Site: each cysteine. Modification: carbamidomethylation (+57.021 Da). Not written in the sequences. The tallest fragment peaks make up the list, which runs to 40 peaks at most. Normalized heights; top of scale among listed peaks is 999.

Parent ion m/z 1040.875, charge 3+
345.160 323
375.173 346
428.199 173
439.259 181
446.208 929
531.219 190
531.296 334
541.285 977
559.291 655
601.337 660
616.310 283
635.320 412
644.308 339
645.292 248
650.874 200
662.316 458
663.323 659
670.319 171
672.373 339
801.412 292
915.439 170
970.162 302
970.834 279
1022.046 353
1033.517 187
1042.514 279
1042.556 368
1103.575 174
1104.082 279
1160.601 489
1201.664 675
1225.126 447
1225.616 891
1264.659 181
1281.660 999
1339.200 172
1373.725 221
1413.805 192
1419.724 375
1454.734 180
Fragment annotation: 345.16 (internal ICA); 375.17 (b3); 428.20 (b4-18); 439.26 (internal LVPE); 446.21 (b4); 531.30 (a5); 541.29 (b5-18); 559.29 (b5); 601.34 (y10^2+); 635.32 (y5); 650.87 (y11^2+); 672.37 (b6); 801.41 (b7); 1022.05 (y18^2+); 1103.58 (y19^2+); 1104.08 (y19^2+ iso1); 1160.60 (y20^2+); 1201.66 (y10); 1225.13 (y21^2+); 1281.66 (y22^2+); 1373.73 (b24^2+); 1413.81 (y12)
Sequence: TICAILENYQTDDGILVPEVLKPYMPK
Reliability: 90%
Molecular formula: C141H226N32O43S2 | Calculated monoisotopic mass: 3119.5923 Da | Matched intensity: 63% | Bonds covered: 12 of 26 | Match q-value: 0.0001 | Neutral mass: 3119.603 Da

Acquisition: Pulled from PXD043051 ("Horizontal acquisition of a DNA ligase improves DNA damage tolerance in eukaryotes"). The sample was sourced from Adineta vaga. Sample conditions: material: whole animal soluble protein extract. Cleaved with trypsin. The peptides were measured on timsTOF Pro.